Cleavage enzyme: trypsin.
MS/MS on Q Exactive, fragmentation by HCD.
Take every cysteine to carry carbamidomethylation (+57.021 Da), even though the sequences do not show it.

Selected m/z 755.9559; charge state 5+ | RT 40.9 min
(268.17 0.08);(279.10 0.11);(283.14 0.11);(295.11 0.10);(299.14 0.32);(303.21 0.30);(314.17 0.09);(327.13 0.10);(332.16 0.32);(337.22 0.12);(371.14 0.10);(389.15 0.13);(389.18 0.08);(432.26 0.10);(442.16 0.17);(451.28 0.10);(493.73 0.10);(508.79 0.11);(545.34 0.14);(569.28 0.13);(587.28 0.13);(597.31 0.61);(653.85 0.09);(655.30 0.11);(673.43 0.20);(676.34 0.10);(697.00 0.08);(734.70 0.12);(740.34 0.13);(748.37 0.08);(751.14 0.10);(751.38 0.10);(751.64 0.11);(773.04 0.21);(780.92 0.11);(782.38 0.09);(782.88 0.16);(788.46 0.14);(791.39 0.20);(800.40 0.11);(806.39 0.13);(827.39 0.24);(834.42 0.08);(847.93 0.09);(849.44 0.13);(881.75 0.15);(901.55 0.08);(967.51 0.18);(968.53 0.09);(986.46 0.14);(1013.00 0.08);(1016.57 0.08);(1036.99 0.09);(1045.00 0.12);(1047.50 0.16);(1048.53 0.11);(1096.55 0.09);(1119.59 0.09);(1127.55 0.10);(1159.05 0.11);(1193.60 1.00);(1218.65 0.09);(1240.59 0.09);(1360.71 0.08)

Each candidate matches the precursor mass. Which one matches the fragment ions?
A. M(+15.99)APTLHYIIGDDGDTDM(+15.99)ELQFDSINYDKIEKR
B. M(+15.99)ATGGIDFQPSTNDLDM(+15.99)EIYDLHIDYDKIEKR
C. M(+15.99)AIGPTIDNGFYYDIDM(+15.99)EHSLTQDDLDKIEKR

The answer is C.

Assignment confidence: 99%
Fragment assignments:
- b3-CH4SO, 268.17
- y2, 303.21
- b3, 332.16
- y5(2+), 337.22
- b4, 389.18
- y3, 432.26
- internal YYD, 442.16
- y7(2+), 451.28
- y8(2+), 508.79
- y4, 545.34
- b6-H2O, 569.28
- b6, 587.28
- y5, 673.43
- y17(3+), 697.00
- y18(3+), 734.70
- y19(3+), 773.04
- y13(2+), 780.92
- y6, 788.46
- y20(3+), 827.39
- y14(2+), 849.44
- y21(3+), 881.75
- y7, 901.55
- b10, 986.46
- y17-CH4SO(2+), 1013.00
- y8, 1016.57
- y17(2+), 1045.00
- y19(2+), 1159.05
- y20(2+), 1240.59
- y11, 1360.71